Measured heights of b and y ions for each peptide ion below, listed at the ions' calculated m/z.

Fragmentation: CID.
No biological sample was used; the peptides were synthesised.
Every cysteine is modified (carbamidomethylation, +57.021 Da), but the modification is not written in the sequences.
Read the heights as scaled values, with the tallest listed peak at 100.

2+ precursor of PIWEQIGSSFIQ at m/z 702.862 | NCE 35
260.160, 17 (y2) / 397.223, 10 (b3) / 407.229, 11 (y3) / 494.261, 28 (y4) / 526.266, 7 (b4)
581.293, 20 (y5) / 638.314, 98 (y6) / 654.325, 37 (b5) / 751.398, 35 (y7) / 767.409, 97 (b6)
824.430, 9 (b7) / 879.457, 9 (y8) / 911.462, 34 (b8) / 998.494, 16 (b9) / 1008.500, 11 (y9)
1145.563, 33 (b10) / 1258.647, 100 (b11)

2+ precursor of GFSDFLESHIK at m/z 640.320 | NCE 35
205.097, 7 (b2) / 260.197, 8 (y2) / 292.129, 5 (b3) / 397.256, 8 (y3) / 407.156, 9 (b4)
437.245, 10 (y7^2) / 484.288, 52 (y4) / 494.759, 12 (y8^2) / 510.725, 1 (b9^2) / 538.275, 100 (y9^2)
554.225, 16 (b5) / 611.809, 10 (y10^2) / 613.330, 76 (y5) / 667.309, 12 (b6) / 726.414, 65 (y6)
796.351, 13 (b7) / 873.483, 50 (y7) / 883.383, 5 (b8) / 988.510, 31 (y8) / 1020.442, 15 (b9)
1075.542, 46 (y9) / 1133.526, 28 (b10)

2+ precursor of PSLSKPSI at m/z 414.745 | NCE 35
132.102, 3 (y1) / 185.092, 47 (b2) / 219.134, 3 (y2) / 298.176, 9 (b3) / 305.682, 2 (b6^2)
316.187, 29 (y3) / 322.703, 1 (y6^2) / 349.198, 11 (b7^2) / 385.208, 8 (b4) / 444.282, 10 (y4)
513.303, 13 (b5) / 531.314, 57 (y5) / 610.356, 3 (b6) / 644.398, 100 (y6) / 697.388, 19 (b7)
731.430, 81 (y7)